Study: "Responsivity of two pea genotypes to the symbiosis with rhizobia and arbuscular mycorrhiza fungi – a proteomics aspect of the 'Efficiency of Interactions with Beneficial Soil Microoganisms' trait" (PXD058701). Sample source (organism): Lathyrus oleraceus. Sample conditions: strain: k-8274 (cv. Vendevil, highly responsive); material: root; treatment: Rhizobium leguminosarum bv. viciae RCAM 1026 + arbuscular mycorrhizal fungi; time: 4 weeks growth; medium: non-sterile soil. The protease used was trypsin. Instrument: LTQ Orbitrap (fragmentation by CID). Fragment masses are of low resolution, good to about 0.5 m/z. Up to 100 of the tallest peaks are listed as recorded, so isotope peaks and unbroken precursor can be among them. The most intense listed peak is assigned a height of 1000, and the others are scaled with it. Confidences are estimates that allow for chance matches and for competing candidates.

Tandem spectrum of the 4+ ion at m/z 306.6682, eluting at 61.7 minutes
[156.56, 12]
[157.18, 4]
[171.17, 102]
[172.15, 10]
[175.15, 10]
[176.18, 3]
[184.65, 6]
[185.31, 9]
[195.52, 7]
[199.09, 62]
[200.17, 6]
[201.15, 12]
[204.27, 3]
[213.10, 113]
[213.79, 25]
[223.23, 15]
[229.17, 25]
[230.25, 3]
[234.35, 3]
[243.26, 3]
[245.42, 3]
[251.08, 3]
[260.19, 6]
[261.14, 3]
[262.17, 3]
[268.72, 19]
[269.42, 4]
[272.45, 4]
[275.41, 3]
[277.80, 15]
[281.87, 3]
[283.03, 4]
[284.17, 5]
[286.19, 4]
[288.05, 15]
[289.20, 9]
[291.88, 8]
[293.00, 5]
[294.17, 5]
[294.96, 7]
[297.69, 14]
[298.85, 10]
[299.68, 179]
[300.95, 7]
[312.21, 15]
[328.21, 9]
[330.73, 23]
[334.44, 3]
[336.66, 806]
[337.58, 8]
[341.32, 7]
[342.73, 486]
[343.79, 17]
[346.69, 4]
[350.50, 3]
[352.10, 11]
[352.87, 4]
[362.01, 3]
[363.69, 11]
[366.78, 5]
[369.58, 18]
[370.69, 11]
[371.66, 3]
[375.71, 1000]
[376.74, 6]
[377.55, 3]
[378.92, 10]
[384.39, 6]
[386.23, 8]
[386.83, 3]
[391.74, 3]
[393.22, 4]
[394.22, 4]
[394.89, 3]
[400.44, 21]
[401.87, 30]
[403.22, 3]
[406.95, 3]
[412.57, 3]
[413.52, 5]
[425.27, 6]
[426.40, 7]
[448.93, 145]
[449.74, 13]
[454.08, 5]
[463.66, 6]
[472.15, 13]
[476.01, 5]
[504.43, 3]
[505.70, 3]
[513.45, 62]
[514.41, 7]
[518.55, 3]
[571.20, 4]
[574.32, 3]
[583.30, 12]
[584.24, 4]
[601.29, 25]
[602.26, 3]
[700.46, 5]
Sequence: VVEARDELHR (0.99)
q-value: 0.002
Residues whose order the peaks leave open: A4-E7, L8-R10
Assignments: 213.10 y3(2+), 448.93 y7(2+), 299.68 y7(3+), 513.45 y8(2+), 342.73 y8(3+), 375.71 y9(3+), 199.09 b2, 400.44 b7(2+), 336.66 y8-H2O(3+), 171.17 a2